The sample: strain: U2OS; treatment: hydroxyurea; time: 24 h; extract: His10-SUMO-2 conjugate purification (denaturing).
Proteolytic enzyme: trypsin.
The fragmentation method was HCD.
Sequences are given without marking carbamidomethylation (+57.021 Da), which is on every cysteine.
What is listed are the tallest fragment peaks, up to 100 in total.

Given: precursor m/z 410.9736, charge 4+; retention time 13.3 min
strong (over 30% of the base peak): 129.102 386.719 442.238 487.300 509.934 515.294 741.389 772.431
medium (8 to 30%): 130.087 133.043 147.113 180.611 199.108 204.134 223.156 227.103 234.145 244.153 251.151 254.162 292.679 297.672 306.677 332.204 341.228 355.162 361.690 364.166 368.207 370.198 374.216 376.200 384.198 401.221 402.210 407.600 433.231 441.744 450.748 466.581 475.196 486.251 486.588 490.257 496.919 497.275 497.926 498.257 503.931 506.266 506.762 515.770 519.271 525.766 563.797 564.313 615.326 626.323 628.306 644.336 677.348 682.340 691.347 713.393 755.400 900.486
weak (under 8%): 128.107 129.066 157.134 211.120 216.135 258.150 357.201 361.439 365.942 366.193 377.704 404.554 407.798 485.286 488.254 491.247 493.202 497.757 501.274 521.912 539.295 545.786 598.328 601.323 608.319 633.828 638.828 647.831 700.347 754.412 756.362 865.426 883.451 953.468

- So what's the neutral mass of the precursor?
  1639.865 Da, found by subtracting 1.00728 from the m/z and multiplying the difference by 4.

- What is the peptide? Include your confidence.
  LARSSPEQPRPSTSK - very strong

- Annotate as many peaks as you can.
  147.113 → y1
234.145 → y2
772.431 → y7
386.719 → y7^2+
900.486 → y8
450.748 → y8^2+
563.797 → y10^2+
376.200 → y10^3+
486.251 → y13^3+
509.934 → y14^3+
341.228 → b3
515.294 → b5
258.150 → b5^2+
306.677 → b6^2+
741.389 → b7
129.102 → y1-H2O
130.087 → y1-NH3
216.135 → y2-H2O
755.400 → y7-NH3
441.744 → y8-H2O^2+
442.238 → y8-NH3^2+
506.266 → y9-H2O^2+
506.762 → y9-NH3^2+
297.672 → b6-H2O^2+
601.323 → b11-H2O^2+
157.134 → a2
487.300 → a5
713.393 → a7
199.108 → int. PE-CO
227.103 → int. PE
254.162 → int. PR
355.162 → int. PEQ
402.210 → int. ARSS
539.295 → int. PRPST
608.319 → int. PEQPR
626.323 → int. PRPSTS
486.588 → y13^3+ isotope

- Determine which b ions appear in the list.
  b3, b5, b6 and b7.